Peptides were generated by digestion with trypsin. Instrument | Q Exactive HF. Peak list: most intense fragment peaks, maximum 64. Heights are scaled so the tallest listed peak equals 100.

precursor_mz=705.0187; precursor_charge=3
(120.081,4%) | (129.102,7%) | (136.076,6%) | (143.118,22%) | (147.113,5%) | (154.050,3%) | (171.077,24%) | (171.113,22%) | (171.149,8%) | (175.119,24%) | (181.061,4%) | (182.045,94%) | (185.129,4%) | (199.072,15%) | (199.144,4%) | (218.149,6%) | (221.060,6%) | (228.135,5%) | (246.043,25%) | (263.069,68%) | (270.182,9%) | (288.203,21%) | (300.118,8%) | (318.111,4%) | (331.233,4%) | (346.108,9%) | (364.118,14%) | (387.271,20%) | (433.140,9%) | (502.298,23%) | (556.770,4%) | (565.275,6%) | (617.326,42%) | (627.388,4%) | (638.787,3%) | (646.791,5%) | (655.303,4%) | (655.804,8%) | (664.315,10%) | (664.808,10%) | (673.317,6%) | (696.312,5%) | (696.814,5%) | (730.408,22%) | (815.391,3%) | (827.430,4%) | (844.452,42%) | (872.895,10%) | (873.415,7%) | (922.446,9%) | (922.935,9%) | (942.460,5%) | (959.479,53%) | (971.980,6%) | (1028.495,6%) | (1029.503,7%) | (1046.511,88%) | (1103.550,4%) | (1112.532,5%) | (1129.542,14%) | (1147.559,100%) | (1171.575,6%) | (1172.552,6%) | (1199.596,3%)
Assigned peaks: 147.113 y1 | 218.149 y2 | 331.233 y3 | 1171.575 y10 | 815.391 y14^2+ | 872.895 y15^2+ | 922.446 y16^2+ | 971.980 y17^2+ | 171.113 b2 | 270.182 b3 | 1029.503 b10 | 129.102 y1-H2O | 143.118 a2 | 120.081 imm(F) | 136.076 imm(Y)
Leading candidate: AVVVDDSQKSYQEAFDIAK (90%)
Molecular formula: C93H145N23O33
Calculated mass: 2112.0375 Da
Mass error: -1.5 ppm
Share of listed intensity explained: 13%
Cleavages seen: 9 of 18
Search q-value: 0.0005